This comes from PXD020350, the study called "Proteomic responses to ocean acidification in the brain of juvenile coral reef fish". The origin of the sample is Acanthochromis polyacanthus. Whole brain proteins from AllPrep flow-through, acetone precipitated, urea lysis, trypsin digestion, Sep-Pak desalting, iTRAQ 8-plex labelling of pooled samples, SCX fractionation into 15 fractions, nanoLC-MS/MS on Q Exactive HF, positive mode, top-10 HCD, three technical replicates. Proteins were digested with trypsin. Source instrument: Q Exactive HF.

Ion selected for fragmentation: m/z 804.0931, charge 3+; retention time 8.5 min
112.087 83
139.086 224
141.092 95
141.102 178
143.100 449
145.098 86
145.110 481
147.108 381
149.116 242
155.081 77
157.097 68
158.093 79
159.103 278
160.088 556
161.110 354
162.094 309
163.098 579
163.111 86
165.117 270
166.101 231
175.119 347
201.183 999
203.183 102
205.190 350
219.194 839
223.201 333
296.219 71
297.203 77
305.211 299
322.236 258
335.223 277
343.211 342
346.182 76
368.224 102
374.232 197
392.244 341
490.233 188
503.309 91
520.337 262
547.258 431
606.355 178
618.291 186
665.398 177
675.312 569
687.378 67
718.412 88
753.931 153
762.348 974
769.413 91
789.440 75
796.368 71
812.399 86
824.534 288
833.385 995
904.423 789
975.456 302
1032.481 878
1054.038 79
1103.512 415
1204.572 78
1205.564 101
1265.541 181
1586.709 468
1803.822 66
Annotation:
* 175.119 = y1 +R
* 346.182 = y4 +GGG
* 490.233 = y6 +GS
* 547.258 = y7 +G
* 618.291 = y8 +A
* 675.312 = y9 +G
* 762.348 = y10 +S
* 833.385 = y11 +A
* 904.423 = y12 +A
* 975.456 = y13 +A
* 1032.481 = y14 +G
* 1103.512 = y15 +A
* 1204.572 = y16 +T
* 1586.709 = y21
* 392.244 = b1 +(itraq8)-S
* 824.534 = b2 +K(itraq8)
* 718.412 = b10(2+)
* 753.931 = b11(2+) +A
* 789.440 = b12(2+) +A
* 158.093 = y1-NH3
* 155.081 = internal-PG
* 112.087 = immonium R-NH3
* 305.211 = cleaved tag
Best candidate: (itraq8)-SK(itraq8)PGGGNTAGAAASGAGGSGGGR (0.99)
Elemental formula: C83[13C]14H164N34[15N]2O35
Calculated mass: 2409.2570 Da
Error: +0.2 ppm
Intensity explained: 44%
Cleavages seen: 15 of 22
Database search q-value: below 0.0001
Measured neutral mass: 2409.257 Da